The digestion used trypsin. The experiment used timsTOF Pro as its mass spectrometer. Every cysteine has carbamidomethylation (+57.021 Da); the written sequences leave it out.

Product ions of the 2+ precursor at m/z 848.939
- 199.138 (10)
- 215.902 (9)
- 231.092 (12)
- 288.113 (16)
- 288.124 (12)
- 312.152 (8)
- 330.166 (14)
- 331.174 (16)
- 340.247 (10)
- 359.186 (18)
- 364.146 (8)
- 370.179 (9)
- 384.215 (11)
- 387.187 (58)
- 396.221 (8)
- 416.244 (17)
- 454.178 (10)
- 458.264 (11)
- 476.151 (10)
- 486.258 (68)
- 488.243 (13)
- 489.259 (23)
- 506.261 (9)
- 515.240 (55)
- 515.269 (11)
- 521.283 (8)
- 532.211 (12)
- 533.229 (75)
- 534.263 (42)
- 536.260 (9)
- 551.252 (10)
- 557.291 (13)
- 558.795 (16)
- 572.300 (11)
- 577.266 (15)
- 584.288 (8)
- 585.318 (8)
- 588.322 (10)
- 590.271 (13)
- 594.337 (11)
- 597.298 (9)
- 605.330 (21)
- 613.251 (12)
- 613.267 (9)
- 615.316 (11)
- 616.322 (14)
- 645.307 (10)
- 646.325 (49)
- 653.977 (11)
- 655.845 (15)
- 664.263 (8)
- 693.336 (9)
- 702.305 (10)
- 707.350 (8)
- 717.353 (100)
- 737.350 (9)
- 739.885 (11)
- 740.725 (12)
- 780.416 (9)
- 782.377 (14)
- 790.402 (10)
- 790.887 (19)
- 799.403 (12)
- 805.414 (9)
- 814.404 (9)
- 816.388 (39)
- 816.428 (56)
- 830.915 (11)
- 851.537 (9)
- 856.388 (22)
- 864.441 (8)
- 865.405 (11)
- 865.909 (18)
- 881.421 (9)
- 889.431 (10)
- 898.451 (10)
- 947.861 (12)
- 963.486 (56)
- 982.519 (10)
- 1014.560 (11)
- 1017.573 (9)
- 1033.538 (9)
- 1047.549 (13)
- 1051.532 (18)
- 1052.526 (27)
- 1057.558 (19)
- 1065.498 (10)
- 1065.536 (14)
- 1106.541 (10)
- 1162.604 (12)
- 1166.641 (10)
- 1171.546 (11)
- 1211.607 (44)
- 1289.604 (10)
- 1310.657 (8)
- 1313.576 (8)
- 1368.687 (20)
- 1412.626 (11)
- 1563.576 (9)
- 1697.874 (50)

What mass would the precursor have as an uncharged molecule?
1695.863 Da, where the mass equals 2 times (m/z − 1.00728).

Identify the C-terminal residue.
Arginine, R.

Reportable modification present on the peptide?
Negative.

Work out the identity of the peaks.
533.229 = y4; 646.325 = y5; 717.353 = y6; 816.428 = y7; 963.486 = y8; 1211.607 = y10; 1310.657 = y11; 655.845 = y11^2; 799.403 = y14^2; 330.166 = b3; 387.187 = b4; 486.258 = b5; 1051.532 = b10; 597.298 = y10-18^2; 790.402 = y14-18^2; 790.887 = y14-17^2; 312.152 = b3-18; 615.316 = b6-18; 1033.538 = b10-18; 458.264 = a5

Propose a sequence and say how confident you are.
1. VTEGVFTFVAIDENR: probable

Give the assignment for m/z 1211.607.
The ion at m/z 1211.607 is y10, corresponding to the last 10 residues (FTFVAIDENR), charge 1+.

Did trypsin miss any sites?
No site was missed.